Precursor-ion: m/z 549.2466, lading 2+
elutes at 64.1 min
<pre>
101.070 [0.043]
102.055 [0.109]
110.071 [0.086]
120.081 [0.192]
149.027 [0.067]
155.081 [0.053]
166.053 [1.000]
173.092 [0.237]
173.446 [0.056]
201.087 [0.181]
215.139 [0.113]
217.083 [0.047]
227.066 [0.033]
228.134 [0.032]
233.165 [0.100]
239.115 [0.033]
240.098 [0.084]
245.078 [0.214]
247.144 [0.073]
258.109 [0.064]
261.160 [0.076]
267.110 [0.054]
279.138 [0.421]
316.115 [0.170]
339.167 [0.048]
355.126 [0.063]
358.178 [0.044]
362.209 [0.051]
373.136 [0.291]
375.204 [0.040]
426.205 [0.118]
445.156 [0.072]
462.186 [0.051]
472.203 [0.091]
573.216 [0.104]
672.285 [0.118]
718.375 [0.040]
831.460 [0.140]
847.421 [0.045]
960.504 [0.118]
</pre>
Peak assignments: y1 +M[+15.9949] (166.053) | y2 +L (279.138) | y3 +F (426.205) | b2 +AE (201.087) | b3 +D (316.115) | b4 +E (445.156) | b5 +Q (573.216) | b6 +V (672.285) | y2-CH4SO (215.139) | y3-CH4SO (362.209) | y6-CH4SO (718.375) | a2 (173.092) | internal-ED-CO (217.083) | internal-ED-H2O (227.066) | internal-QV (228.134) | internal-FL-CO (233.165) | internal-EQ-H2O (240.098) | internal-ED (245.078) | internal-VF (247.144) | internal-EQ (258.109) | internal-FL (261.160) | internal-DEQ-H2O (355.126) | internal-DEQ (373.136) | internal-QVF (375.204) | internal-DEQV (472.203) | Q immonium (101.070) | E immonium (102.055) | F immonium (120.081)
Ranked matches: {"AEDEQVFLM[+15.9949]": "99%"}
Precursor mass error: +3.6 ppm | Intensity explained: 84% | Backbone bonds with an ion: 7 of 8 | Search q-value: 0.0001 | Taxon: Homo sapiens

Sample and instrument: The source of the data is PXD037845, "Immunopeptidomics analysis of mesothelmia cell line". Species: Homo sapiens. Note that the peptides were measured with no protease digestion. Acquired on Orbitrap Fusion.